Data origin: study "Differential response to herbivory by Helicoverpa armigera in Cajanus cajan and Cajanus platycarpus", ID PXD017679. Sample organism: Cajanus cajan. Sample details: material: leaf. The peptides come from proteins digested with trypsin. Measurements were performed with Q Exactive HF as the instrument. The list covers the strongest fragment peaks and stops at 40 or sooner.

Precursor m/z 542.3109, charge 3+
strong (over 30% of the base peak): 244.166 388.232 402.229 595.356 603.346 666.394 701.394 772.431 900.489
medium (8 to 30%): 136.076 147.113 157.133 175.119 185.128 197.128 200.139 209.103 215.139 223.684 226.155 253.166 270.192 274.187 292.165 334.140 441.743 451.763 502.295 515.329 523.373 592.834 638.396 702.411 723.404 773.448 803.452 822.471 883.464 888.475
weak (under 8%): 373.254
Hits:
- LRIPDAHVTSYKPK (confidence 99%)
Modified residues: none; Formula: C74H121N21O20; Error: +0.7 ppm; Cleavages seen: 7 of 13; Source protein: Uncharacterized protein (KK1_018367, A0A151T9S7); Location: 66-79; Measured neutral mass: 1623.911 Da; Order taken from the database: L1-R2, I3-D5, T9-K12
Peak assignments: {"147.113": "y1", "244.166": "y2", "723.404": "y6", "822.471": "y7", "270.192": "b2", "595.356": "b5", "666.394": "b6", "803.452": "b7", "402.229": "b7 2+", "451.763": "b8 2+", "226.155": "y2-H2O", "253.166": "b2-NH3", "638.396": "a6", "209.103": "internal AH", "292.165": "internal YK", "136.076": "immonium Y"}
Apparently also in the isolation window: ALQAGEQLVR [z=2] - y1 175.119, b2 185.128, y2 274.187, y4 515.329, y6 701.394, y7 772.431, y8 900.489